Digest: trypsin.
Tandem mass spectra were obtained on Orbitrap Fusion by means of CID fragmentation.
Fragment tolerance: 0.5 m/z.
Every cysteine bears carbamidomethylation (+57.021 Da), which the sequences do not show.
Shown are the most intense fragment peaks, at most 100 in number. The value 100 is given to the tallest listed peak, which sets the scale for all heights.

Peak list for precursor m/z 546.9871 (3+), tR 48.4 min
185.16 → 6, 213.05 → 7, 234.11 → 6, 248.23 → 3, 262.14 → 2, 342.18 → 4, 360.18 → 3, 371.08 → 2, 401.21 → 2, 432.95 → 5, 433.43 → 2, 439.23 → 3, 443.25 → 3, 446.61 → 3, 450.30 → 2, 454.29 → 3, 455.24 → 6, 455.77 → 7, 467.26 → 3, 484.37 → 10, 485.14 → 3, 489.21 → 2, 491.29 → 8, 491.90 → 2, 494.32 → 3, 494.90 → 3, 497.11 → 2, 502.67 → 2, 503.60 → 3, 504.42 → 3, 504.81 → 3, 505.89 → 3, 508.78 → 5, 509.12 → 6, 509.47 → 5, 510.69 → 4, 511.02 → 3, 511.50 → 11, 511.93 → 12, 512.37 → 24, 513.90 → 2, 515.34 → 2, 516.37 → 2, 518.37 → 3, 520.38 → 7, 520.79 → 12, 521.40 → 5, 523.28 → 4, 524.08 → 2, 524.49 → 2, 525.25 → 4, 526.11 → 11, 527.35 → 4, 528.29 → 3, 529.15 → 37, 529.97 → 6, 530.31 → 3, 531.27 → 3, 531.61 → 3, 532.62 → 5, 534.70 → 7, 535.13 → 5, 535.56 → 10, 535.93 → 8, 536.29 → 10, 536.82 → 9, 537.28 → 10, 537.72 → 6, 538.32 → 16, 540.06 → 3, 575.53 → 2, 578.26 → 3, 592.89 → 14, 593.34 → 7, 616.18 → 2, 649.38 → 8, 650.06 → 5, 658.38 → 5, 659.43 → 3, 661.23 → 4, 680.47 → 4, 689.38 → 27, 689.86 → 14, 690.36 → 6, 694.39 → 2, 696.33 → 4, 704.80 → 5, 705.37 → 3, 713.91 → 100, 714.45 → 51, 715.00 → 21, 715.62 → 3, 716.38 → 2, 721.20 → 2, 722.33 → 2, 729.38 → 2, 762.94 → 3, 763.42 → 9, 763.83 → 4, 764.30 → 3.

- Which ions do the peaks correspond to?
  248.23 is y2 | 658.38 is y6 | 729.38 is y7 | 536.29 is y10++ | 592.89 is y11++ | 649.38 is y12++ | 713.91 is y13++ | 763.42 is y14++ | 342.18 is b3 | 455.24 is b4 | 659.43 is y6 M+1

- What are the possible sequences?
  LVELLSVRAPSPETK (secure)

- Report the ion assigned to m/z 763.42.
  The peak at m/z 763.42 is assigned to y14++, which represents the last 14 residues (VELLSVRAPSPETK), charge 2+.

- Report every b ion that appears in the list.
  b3 and b4.

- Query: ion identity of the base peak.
  For m/z 713.91, the assignment is y13++: the last 13 residues (ELLSVRAPSPETK), charge 2+.

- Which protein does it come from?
  Regulator of Vps4 activity in the MVB pathway protein (ISTL1, F4HUX0), residues 184 to 198; the same sequence is also encoded elsewhere (other genes: 4).